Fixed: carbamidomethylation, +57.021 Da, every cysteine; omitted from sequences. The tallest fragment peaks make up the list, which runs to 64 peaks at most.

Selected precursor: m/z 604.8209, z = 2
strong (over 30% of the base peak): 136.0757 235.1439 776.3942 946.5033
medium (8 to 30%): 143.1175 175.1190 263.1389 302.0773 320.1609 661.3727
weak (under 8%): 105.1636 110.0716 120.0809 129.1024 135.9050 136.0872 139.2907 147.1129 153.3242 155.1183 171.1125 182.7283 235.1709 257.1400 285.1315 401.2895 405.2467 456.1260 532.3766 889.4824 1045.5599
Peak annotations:
* 175.1190 = y1
* 401.2895 = y3
* 661.3727 = y5
* 776.3942 = y6
* 889.4824 = y7
* 946.5033 = y8
* 263.1389 = b2
* 320.1609 = b3
* 235.1439 = a2
* 143.1175 = internal GI-CO
* 171.1125 = internal GI
* 136.0757 = Y immonium
Suggested sequence: YVGIDMELIR (99%)
Mass error: +0.1 ppm | Intensity explained: 86% | Backbone bonds with an ion: 6 of 9 | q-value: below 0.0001 | Residues the ladder does not order: Y1-V2, M6-E7

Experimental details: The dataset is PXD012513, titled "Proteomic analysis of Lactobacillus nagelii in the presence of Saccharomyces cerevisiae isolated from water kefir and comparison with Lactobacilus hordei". Sample details: organism: Liquorilactobacillus hordei; strain: TMW 1.1822; material: whole culture cells; treatment: none (single culture); time: 10 hour; medium: water kefir medium. Digestion was done with trypsin. Fragmentation by HCD; spectra measured on Q Exactive HF.